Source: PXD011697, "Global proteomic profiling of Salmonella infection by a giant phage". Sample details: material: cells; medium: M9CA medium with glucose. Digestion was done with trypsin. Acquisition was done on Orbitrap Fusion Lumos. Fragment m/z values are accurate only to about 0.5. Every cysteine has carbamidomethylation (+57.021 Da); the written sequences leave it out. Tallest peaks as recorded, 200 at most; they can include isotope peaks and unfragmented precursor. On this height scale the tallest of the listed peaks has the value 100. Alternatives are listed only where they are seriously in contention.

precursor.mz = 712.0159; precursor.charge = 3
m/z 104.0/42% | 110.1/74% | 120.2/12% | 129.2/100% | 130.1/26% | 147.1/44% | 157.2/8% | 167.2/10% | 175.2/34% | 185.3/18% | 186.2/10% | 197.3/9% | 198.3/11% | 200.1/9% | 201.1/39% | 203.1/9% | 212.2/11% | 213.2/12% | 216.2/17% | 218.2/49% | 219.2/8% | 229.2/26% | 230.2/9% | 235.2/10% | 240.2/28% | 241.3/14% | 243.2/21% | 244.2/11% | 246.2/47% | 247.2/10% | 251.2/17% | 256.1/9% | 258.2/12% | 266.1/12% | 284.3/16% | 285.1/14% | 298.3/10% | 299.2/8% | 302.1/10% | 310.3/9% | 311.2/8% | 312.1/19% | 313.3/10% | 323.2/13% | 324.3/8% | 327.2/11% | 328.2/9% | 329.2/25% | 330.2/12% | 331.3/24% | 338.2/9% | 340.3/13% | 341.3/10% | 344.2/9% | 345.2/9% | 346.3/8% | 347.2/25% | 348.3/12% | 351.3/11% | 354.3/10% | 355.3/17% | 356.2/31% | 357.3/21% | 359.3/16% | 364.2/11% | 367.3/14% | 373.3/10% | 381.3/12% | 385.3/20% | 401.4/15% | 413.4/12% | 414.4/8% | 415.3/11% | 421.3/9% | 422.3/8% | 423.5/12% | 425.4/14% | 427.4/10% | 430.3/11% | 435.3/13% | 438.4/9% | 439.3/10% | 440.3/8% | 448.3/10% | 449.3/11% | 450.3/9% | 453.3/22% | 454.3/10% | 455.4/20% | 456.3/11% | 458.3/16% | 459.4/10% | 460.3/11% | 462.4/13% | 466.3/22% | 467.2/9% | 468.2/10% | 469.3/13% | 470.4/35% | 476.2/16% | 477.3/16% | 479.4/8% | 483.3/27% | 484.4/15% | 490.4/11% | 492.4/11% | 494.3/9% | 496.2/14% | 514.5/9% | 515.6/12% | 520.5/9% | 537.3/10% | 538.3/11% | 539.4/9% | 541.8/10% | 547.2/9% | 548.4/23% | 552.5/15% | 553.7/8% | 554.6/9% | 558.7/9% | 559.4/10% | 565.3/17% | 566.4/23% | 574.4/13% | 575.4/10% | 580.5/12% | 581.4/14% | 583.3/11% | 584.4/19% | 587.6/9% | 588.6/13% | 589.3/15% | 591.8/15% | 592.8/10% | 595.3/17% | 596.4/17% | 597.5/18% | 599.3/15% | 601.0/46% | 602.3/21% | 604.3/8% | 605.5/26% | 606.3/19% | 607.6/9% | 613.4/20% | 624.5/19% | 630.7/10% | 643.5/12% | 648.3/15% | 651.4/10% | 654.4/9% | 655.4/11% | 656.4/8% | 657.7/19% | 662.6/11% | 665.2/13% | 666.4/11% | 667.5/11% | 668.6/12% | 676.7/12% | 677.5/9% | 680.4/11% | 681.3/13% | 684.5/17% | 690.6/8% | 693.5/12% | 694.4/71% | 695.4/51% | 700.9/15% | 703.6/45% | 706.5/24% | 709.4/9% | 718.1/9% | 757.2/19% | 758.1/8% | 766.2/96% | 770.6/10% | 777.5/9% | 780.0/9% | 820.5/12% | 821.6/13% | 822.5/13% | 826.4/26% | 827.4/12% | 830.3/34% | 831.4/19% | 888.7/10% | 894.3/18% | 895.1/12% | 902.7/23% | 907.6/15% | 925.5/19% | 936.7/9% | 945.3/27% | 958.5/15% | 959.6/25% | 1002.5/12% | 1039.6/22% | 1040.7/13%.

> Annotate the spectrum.
147.1 -> y1 +K; 218.2 -> y2 +A; 331.3 -> y3 +I; 460.3 -> y4 +E; 574.4 -> y5 +N; 356.2 -> y6 2+ +H; 826.4 -> y7 +D; 925.5 -> y8 +V; 1039.6 -> y9 +N; 520.5 -> y9 2+; 766.2 -> y14 2+; 830.3 -> y15 2+ +K; 246.2 -> b2 +MN; 347.2 -> b3 +T; 476.2 -> b4 +E; 604.3 -> b5 +K; 958.5 -> b9; 605.5 -> b11 2+ +HN; 129.2 -> y1-H2O; 201.1 -> y2-NH3; 703.6 -> b13-H2O 2+; 104.0 -> imm(M); 110.1 -> imm(H); 827.4 -> y7 iso1; 1040.7 -> y9 iso1

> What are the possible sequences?
MNTEKPSVAHNVDHNEIAK - almost certain

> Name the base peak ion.
m/z 129.2 is labelled y1-H2O, which refers to the last residue (K), charge 1+ after loss of water.

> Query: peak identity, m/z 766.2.
The signal at m/z 766.2 corresponds to y14 2+, namely the last 14 residues (PSVAHNVDHNEIAK), charge 2+.